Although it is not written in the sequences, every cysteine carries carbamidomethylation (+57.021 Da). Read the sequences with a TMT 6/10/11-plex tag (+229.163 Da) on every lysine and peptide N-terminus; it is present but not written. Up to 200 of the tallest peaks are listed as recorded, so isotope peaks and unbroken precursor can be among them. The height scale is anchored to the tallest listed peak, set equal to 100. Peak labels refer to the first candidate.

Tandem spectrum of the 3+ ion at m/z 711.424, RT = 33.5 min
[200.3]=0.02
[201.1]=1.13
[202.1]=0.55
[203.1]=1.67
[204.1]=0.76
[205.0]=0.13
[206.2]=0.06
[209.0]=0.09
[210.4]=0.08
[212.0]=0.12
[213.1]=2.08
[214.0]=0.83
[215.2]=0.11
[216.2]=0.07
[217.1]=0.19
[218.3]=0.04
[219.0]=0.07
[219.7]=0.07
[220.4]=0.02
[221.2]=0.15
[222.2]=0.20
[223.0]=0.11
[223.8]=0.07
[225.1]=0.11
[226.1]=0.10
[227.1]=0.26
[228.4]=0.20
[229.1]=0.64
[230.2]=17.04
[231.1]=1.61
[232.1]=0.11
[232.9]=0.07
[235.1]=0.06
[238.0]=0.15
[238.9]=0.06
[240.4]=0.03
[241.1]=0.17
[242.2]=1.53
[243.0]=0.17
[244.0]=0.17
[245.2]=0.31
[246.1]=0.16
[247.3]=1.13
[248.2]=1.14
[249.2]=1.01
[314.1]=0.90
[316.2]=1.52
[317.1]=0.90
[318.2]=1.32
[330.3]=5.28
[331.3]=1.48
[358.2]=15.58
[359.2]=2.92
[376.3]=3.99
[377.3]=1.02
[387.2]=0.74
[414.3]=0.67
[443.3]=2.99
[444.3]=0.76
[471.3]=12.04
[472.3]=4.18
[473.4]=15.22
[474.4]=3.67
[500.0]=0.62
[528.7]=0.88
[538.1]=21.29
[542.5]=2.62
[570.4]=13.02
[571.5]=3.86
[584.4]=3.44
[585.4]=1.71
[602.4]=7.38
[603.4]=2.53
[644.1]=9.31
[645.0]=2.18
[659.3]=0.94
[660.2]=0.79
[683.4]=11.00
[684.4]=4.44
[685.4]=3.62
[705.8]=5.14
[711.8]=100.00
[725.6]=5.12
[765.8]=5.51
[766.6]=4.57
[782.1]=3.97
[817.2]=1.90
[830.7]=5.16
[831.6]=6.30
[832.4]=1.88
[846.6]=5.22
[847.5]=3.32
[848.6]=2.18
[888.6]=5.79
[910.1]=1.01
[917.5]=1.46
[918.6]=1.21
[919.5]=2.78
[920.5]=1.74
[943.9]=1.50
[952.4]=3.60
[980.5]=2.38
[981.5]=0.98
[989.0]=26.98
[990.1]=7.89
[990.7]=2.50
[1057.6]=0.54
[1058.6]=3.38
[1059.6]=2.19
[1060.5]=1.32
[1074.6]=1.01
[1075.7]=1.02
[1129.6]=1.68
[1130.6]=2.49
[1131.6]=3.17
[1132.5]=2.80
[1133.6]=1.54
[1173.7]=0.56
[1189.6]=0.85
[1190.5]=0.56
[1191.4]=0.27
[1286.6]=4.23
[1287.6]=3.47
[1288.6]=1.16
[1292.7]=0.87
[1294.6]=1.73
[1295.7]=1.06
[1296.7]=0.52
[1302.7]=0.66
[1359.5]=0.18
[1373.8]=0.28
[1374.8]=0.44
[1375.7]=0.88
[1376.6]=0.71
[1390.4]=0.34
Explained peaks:
330.3 → a1
358.2 → b1
359.2 → b1 M+1
376.3 → y1
377.3 → y1 M+1
443.3 → a2
471.3 → b2
473.4 → y2
474.4 → y2 M+1
538.1 → y5^2
570.4 → b3
571.5 → b3 M+1
584.4 → y3-18
585.4 → y3-18 M+1
602.4 → y3
603.4 → y3 M+1
644.1 → y7^2
683.4 → b4
684.4 → b4 M+1
705.8 → p-18^3
725.6 → y8^2
765.8 → b9^2
782.1 → y9^2
830.7 → b10^2
831.6 → y10^2
846.6 → b5
847.5 → b5 M+1
1057.6 → y5-17
1058.6 → b7
1059.6 → b7 M+1
1074.6 → y5
1189.6 → y6
1190.5 → y6 M+1
1286.6 → y7
1287.6 → y7 M+1
Proposed peptides:
#1 QIVLYPDKDEPK: 0.99
Mods: only the fixed ones | Elemental formula: C90[13C]12H165N18[15N]3O27 | Monoisotopic mass: 2131.2497 Da | Share of listed intensity explained: 44% | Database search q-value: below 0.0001 | Protein: Apolipoprotein B-100 (Apob, E9Q414) | Measured neutral mass: 2131.250 Da

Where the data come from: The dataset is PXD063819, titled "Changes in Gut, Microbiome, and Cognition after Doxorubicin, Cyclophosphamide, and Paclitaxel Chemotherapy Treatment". Species: Mus musculus. Digestion protease: trypsin. Analysis was carried out on Orbitrap Eclipse. Expect fragment mass errors of up to 0.5 m/z.